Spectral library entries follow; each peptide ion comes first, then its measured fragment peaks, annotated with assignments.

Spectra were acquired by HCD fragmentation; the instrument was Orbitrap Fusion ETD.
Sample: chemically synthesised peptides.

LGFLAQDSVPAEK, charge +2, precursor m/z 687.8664
peak_mz 104.938 ab 13, peak_mz 120.081 ab 438 ann imm. F, peak_mz 129.102 ab 28 ann y1-H2O,
peak_mz 130.086 ab 16 ann y1-NH3, peak_mz 147.113 ab 37 ann y1, peak_mz 169.096 ab 22 ann internal-PA,
peak_mz 171.113 ab 46 ann b2, peak_mz 177.102 ab 18 ann internal-GF-CO, peak_mz 185.128 ab 24 ann internal-LA,
peak_mz 185.165 ab 23, peak_mz 200.103 ab 19 ann internal-AQ, peak_mz 205.097 ab 34 ann internal-GF,
peak_mz 213.159 ab 21, peak_mz 233.164 ab 87 ann internal-FL-CO, peak_mz 240.133 ab 13,
peak_mz 242.149 ab 14, peak_mz 244.092 ab 15 ann internal-QD, peak_mz 258.144 ab 46 ann y2-H2O,
peak_mz 261.159 ab 53 ann internal-FL, peak_mz 273.159 ab 74, peak_mz 276.155 ab 57 ann y2,
peak_mz 287.174 ab 13, peak_mz 298.140 ab 79 ann internal-PAE, peak_mz 313.188 ab 17 ann internal-LAQ,
peak_mz 315.129 ab 21 ann internal-AQD, peak_mz 316.150 ab 16, peak_mz 318.181 ab 492 ann b3,
peak_mz 332.197 ab 14 ann internal-FLA, peak_mz 344.196 ab 32, peak_mz 347.192 ab 42 ann y3,
peak_mz 361.222 ab 48, peak_mz 386.243 ab 18, peak_mz 389.217 ab 132 ann internal-GFLA,
peak_mz 403.270 ab 107 ann a4, peak_mz 426.234 ab 38 ann y4-H2O, peak_mz 428.214 ab 40 ann y8-H2O^2,
peak_mz 431.263 ab 49 ann b4, peak_mz 437.219 ab 23 ann y8^2, peak_mz 444.244 ab 1000 ann y4,
peak_mz 457.282 ab 31, peak_mz 473.236 ab 14, peak_mz 474.307 ab 65 ann a5,
peak_mz 483.217 ab 21, peak_mz 486.268 ab 16, peak_mz 502.300 ab 33 ann b5,
peak_mz 529.279 ab 18 ann y10^2, peak_mz 542.298 ab 14, peak_mz 543.311 ab 49 ann y5,
peak_mz 602.809 ab 17 ann y11^2, peak_mz 614.320 ab 17, peak_mz 630.347 ab 137,
peak_mz 678.859 ab 23 ann prec-H2O^2, peak_mz 745.372 ab 237, peak_mz 855.417 ab 37 ann y8-H2O,
peak_mz 856.404 ab 127 ann y8-NH3, peak_mz 873.430 ab 270 ann y8, peak_mz 909.440 ab 23,
peak_mz 913.470 ab 18 ann b9-H2O, peak_mz 926.465 ab 18 ann y9-H2O, peak_mz 927.438 ab 14 ann y9-NH3,
peak_mz 931.481 ab 13 ann b9, peak_mz 944.467 ab 549 ann y9, peak_mz 1057.551 ab 152 ann y10,
peak_mz 1261.652 ab 40 ann y12
Conf.: almost certain, 99%

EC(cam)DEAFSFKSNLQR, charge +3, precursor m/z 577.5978
peak_mz 102.055 ab 128 ann a1, peak_mz 110.071 ab 50, peak_mz 120.081 ab 333 ann imm. F,
peak_mz 129.066 ab 613, peak_mz 129.102 ab 440, peak_mz 133.043 ab 55 ann imm. C(cam),
peak_mz 136.075 ab 218, peak_mz 141.102 ab 42, peak_mz 147.076 ab 57,
peak_mz 147.113 ab 156, peak_mz 147.413 ab 86, peak_mz 175.118 ab 164 ann y1,
peak_mz 178.221 ab 53, peak_mz 181.060 ab 128, peak_mz 183.149 ab 87,
peak_mz 191.118 ab 45, peak_mz 200.139 ab 45, peak_mz 201.123 ab 47,
peak_mz 204.134 ab 42, peak_mz 207.113 ab 136 ann internal-FS-CO, peak_mz 217.081 ab 58 ann internal-DE-CO,
peak_mz 227.047 ab 50, peak_mz 235.107 ab 42 ann internal-FS, peak_mz 244.074 ab 322,
peak_mz 245.076 ab 463 ann internal-DE, peak_mz 272.070 ab 385 ann b2-H2O, peak_mz 290.080 ab 49 ann b2,
peak_mz 296.086 ab 174, peak_mz 316.112 ab 325 ann internal-DEA, peak_mz 332.196 ab 44,
peak_mz 373.219 ab 155 ann y6^2, peak_mz 387.095 ab 344 ann b3-H2O, peak_mz 416.212 ab 51,
peak_mz 446.751 ab 118 ann y7^2, peak_mz 490.270 ab 603 ann y8^2, peak_mz 493.203 ab 52,
peak_mz 516.140 ab 152 ann b4-H2O, peak_mz 528.909 ab 53, peak_mz 530.302 ab 124 ann y4,
peak_mz 534.921 ab 105, peak_mz 549.297 ab 43, peak_mz 555.298 ab 50,
peak_mz 563.804 ab 882 ann y9^2, peak_mz 568.810 ab 97, peak_mz 571.262 ab 48,
peak_mz 587.176 ab 56 ann b5-H2O, peak_mz 599.322 ab 740 ann y10^2, peak_mz 617.336 ab 714 ann y5,
peak_mz 627.324 ab 41, peak_mz 628.326 ab 154, peak_mz 629.321 ab 45,
peak_mz 654.837 ab 372 ann y11-H2O^2, peak_mz 663.841 ab 384 ann y11^2, peak_mz 681.350 ab 44,
peak_mz 703.842 ab 59, peak_mz 712.352 ab 170 ann y12-H2O^2, peak_mz 712.850 ab 264 ann y12-NH3^2,
peak_mz 721.357 ab 1000 ann y12^2, peak_mz 745.431 ab 258 ann y6, peak_mz 801.375 ab 118 ann y13^2,
peak_mz 838.465 ab 46, peak_mz 892.505 ab 195 ann y7, peak_mz 979.531 ab 278 ann y8,
peak_mz 1126.602 ab 49 ann y9
Conf.: almost certain, 99%